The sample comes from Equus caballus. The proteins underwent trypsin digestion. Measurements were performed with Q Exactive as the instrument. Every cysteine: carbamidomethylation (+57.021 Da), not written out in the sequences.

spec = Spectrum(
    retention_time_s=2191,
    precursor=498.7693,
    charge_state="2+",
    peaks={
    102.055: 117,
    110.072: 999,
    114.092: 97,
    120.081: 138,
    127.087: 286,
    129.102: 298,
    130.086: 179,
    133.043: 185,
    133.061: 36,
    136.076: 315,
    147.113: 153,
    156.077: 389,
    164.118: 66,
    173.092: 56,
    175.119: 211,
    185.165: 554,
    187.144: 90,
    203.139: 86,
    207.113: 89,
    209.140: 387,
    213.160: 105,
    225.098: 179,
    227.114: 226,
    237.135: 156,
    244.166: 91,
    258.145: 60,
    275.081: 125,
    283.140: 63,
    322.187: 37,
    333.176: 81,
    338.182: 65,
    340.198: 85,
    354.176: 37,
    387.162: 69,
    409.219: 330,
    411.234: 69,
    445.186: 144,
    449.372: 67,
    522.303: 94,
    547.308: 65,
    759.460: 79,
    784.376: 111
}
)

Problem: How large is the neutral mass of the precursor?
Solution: 995.524 Da, the result of (m/z minus 1.00728) times 2.

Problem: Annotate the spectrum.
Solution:
ion	m/z
y1 +H	156.077
y2 +A	227.114
y3 +I	340.198
y4 +A	411.234
y8	784.376
b2 +IV	213.160
y3-H2O	322.187
a2	185.165
int(GGC)	275.081
immonium H	110.072
immonium C(cam)	133.043

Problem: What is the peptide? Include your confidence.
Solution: {"IVGGCVAIAH": "99%"}

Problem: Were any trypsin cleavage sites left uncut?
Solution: No, none.

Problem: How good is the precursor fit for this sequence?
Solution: Error in ppm: +1.8 (calculated m/z 498.7684).

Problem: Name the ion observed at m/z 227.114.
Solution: The peak at m/z 227.114 comes from y2, that is, the last 2 residues (AH), charge 1+.